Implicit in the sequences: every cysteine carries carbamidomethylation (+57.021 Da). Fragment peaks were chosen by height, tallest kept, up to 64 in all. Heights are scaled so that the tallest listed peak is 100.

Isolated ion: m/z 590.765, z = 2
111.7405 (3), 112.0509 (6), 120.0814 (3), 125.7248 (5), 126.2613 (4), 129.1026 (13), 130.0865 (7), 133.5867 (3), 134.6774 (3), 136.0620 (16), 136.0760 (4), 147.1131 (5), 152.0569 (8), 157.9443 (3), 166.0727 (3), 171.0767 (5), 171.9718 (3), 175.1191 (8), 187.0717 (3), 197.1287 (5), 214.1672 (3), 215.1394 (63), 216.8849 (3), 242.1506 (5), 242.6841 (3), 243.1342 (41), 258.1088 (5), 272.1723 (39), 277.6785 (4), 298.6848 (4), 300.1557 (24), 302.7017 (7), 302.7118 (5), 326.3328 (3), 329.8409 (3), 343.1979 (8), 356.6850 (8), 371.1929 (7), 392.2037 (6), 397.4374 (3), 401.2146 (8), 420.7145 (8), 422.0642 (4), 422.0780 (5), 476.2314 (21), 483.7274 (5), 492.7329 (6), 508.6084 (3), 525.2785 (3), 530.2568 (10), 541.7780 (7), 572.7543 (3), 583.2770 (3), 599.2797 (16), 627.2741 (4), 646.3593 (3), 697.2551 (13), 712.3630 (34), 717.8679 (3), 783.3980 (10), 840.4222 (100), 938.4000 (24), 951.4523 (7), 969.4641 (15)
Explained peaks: 175.1191 -> y_1 | 187.0717 -> int(EG) | 215.1394 -> a_2 | 242.1506 -> int(GAL) | 243.1342 -> b_2 | 258.1088 -> int(EGA) | 272.1723 -> y_2 | 300.1557 -> b_3 | 343.1979 -> a_4 | 356.6850 -> y_6-H3PO4 2+ | 371.1929 -> b_4 | 392.2037 -> y_7-H3PO4 2+ | 401.2146 -> y_3 | 420.7145 -> y_8-H3PO4 2+ | 530.2568 -> y_4 | 541.7780 -> parent-H3PO4 2+ | 599.2797 -> y_5-H3PO4 | 697.2551 -> y_5 | 712.3630 -> y_6-H3PO4 | 783.3980 -> y_7-H3PO4 | 840.4222 -> y_8-H3PO4 | 938.4000 -> y_8 | 969.4641 -> y_9-H3PO4
Suggested sequence: LEGALS[Phospho]EEPR
Confidence in the match: 0.99
Calculated mass: 1179.5173 Da
Bond coverage: 8 of 9
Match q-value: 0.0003
Protein: Ankyrin-1 (ANK1, P16157)
Location: 1602-1611
Measured neutral mass: 1179.515 Da
Order taken from the database: L1-E2

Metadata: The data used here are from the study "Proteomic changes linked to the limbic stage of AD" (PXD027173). The specimen is from Homo sapiens. Conditions of this sample: material: brain tissue, hippocampal formation; clinical group: Alzheimer's disease (Braak stage III-IV); extract: Fe(III)-IMAC phosphopeptide enrichment. Proteins were digested with trypsin. The fragmentation method was HCD, and the measurements were made on Q Exactive HF.